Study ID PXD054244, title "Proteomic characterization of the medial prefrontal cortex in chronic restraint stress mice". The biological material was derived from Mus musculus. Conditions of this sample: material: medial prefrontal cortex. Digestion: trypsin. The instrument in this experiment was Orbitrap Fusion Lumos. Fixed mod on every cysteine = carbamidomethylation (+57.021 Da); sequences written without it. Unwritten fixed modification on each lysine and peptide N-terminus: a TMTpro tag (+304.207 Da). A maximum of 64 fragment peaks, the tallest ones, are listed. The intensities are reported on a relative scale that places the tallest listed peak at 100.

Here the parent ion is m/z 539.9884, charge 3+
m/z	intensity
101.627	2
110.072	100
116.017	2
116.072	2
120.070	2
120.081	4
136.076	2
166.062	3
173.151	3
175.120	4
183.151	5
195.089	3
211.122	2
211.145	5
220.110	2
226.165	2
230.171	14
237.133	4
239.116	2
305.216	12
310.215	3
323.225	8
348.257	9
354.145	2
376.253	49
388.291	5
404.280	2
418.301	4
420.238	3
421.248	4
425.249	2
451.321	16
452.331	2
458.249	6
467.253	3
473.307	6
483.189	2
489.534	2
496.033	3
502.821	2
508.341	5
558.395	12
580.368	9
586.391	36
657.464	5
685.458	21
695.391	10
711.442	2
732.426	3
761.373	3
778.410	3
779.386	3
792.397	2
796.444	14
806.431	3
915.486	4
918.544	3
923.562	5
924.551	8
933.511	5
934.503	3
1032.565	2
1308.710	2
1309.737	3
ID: APIVHTDEK - almost certain, 99%
Calculated monoisotopic mass: 1616.9383 Da
Intensity explained: 73%
Cleavages seen: 8 of 8
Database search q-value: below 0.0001
From protein: Nuclear pore membrane glycoprotein 210 (Nup210, Q9QY81)
Location: 1329-1337
Organism: Mus musculus
Neutral mass: 1616.943 Da
Order not fixed by the main ion series: none
Fragment annotation:
110.072: H immonium
183.151: int. PI-CO
211.122: int. HT-CO
211.145: int. PI
226.165: y1²⁺
237.133: int. VH
239.116: int. HT
305.216: intact tag
310.215: int. PIV
348.257: a1
354.145: int. HTD
376.253: b1
451.321: y1
458.249: y5-H2O²⁺
467.253: y5²⁺
473.307: b2
558.395: a3
580.368: y2
586.391: b3
657.464: a4
685.458: b4
695.391: y3
796.444: y4
915.486: y5-H2O
923.562: b6
933.511: y5
1032.565: y6